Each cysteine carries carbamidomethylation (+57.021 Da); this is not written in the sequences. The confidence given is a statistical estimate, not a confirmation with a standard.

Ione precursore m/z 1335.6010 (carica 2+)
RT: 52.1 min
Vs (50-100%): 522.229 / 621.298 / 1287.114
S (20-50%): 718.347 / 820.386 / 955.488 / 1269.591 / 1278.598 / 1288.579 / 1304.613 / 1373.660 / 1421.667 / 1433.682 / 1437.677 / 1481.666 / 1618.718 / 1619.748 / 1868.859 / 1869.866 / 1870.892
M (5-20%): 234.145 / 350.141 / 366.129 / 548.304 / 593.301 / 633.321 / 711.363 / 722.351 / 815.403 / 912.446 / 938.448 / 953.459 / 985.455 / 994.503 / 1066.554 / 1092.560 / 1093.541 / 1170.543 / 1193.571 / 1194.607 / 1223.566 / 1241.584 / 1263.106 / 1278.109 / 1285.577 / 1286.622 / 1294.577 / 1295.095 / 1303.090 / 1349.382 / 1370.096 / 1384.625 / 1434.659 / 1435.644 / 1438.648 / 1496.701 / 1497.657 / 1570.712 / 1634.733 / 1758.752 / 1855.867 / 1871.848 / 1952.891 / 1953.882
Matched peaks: 621.298: b(5) | 522.229: b(4) | 1481.666: b(13) | 1269.591: b(11) | 718.347: b(6) | 815.403: b(7) | 234.145: y(2) | 366.129: internal SYD | 593.301: a(5) | 1634.733: b(14) | 912.446: b(8) | 548.304: y(5)
Proposed sequence: RSYDVPPPPMEPDH[Oxidation]PFY[Phospho]SNISK with an M+1 precursor 50% or RSYDVPPPPMEPDHP[Oxidation]FY[Phospho]SNISK with an M+1 precursor 20% or RSYDVPPPPM[Oxidation]EPDHPFY[Phospho]SNISK with an M+1 precursor 10%
Too few site-determining ions to place the modification firmly.
Neutral mass: 2669.187 Da (M+1 peak)

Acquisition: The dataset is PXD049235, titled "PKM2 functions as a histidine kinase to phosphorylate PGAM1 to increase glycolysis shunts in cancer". Sample species: Homo sapiens. Experimental condition: strain: A549; material: cells; extract: PGAM1 immunoprecipitate, in-gel digest. Cleavage enzyme: trypsin. These are HCD spectra acquired on Q Exactive HF.